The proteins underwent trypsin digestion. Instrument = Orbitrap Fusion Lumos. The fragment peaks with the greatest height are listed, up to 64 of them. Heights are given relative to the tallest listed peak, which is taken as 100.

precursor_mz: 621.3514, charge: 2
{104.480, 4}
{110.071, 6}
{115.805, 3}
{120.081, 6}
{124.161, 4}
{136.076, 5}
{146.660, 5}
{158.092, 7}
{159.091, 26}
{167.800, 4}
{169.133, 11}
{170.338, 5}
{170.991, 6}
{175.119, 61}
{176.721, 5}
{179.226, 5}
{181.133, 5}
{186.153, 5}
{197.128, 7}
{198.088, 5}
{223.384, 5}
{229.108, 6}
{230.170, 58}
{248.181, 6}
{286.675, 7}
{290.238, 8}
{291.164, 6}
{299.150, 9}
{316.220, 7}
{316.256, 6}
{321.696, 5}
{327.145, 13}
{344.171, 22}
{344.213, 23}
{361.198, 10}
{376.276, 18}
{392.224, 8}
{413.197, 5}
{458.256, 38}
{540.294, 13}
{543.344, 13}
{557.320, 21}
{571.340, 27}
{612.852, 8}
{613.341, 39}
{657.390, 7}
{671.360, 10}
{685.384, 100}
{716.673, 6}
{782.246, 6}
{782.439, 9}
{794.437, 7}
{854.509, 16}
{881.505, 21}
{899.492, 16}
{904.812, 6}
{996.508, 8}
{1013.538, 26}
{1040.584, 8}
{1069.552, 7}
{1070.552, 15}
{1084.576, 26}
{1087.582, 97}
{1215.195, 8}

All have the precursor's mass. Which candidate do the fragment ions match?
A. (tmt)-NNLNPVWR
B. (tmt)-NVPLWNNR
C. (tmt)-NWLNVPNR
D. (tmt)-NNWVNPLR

A
b and y ions matched to peaks: 10 for A, 2 for B, 2 for C and 3 for D.

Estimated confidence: confident
Fragment annotation: 158.092 is y1-17 | 159.091 is Imm-W | 169.133 is internal-PV-28 | 175.119 is y1 | 197.128 is internal-PV | 230.170 is cleaved tag | 316.220 is a1 | 344.171 is y2-17 | 344.213 is b1 | 361.198 is y2 | 458.256 is b2 | 540.294 is y4-17 | 543.344 is a3 | 557.320 is y4 | 571.340 is b3 | 657.390 is a4 | 671.360 is y5 | 685.384 is b4 | 782.439 is b5 | 881.505 is b6